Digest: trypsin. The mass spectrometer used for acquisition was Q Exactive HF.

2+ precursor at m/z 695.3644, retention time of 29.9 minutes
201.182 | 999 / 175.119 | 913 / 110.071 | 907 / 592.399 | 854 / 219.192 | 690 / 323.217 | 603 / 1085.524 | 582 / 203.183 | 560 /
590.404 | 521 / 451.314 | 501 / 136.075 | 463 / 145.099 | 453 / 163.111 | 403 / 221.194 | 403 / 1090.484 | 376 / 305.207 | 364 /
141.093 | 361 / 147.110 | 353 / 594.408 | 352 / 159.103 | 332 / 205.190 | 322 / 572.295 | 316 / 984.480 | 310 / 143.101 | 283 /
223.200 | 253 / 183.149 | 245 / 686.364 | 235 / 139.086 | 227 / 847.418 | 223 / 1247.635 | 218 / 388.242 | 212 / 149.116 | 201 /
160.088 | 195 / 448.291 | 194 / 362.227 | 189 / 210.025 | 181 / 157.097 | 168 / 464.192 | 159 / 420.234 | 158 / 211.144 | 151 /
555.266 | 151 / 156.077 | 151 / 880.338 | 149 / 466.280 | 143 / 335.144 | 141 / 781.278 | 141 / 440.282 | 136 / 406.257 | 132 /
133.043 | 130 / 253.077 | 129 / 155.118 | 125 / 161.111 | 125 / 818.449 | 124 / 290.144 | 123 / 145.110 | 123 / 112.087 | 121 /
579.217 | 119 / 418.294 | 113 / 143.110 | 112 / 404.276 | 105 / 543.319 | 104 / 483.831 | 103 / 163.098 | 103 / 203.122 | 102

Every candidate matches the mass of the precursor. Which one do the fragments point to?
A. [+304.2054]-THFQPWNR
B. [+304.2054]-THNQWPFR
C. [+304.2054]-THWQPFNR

The answer is A, [+304.2054]-THFQPWNR.

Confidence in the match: 95%
Peaks accounted for:
110.071	imm. H
112.087	imm. R-NH3
175.119	y1
406.257	b1
543.319	b2
555.266	y4-NH3
572.295	y4
686.364	precursor-H2O++
818.449	b4
847.418	y6
984.480	y7